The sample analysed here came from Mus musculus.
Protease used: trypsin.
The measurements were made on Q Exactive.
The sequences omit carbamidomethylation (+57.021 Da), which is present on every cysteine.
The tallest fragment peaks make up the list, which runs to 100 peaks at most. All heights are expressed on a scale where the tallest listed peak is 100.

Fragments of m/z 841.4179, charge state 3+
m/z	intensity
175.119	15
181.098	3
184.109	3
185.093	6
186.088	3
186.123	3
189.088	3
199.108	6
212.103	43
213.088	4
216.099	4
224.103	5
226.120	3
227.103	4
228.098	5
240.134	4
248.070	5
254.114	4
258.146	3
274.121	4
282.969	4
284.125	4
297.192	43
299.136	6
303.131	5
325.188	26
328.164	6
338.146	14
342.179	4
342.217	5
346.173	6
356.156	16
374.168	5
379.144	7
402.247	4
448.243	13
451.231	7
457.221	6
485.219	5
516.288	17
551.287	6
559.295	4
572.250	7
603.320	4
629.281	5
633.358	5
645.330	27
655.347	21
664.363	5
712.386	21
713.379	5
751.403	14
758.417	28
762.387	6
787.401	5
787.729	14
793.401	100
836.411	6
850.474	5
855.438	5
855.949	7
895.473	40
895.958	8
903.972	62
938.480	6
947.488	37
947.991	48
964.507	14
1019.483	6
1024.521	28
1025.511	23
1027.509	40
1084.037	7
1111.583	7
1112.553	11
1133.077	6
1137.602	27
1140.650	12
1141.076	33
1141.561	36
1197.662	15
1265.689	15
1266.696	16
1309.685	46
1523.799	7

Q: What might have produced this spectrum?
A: GSPGGLCSPSVEEKLEHLENQVR, 99%

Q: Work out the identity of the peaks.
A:
mz,ion
175.119,y1
402.247,y3
516.288,y4
645.330,y5
758.417,y6
895.473,y7
448.243,y7++
1024.521,y8
1137.602,y9
1265.689,y10
633.358,y10++
1523.799,y12
762.387,y12++
855.438,y14++
903.972,y15++
947.488,y16++
1027.509,y17++
1084.037,y18++
1112.553,y19++
1141.076,y20++
793.401,y21+++
299.136,b4
356.156,b5
629.281,b7
938.480,y16-H2O++
224.103,b3-H2O
338.146,b5-H2O
451.231,b6-H2O
328.164,a5
185.093,int(SP)
212.103,int(PGG)
240.134,int(EK-H2O)
248.070,int(CS)
258.146,int(EK)
274.121,int(LC)
325.188,int(PGGL)
342.179,int(NQV)
485.219,int(PGGLC)
572.250,int(PGGLCS)
947.991,y16++ M+1
1266.696,y10 M+1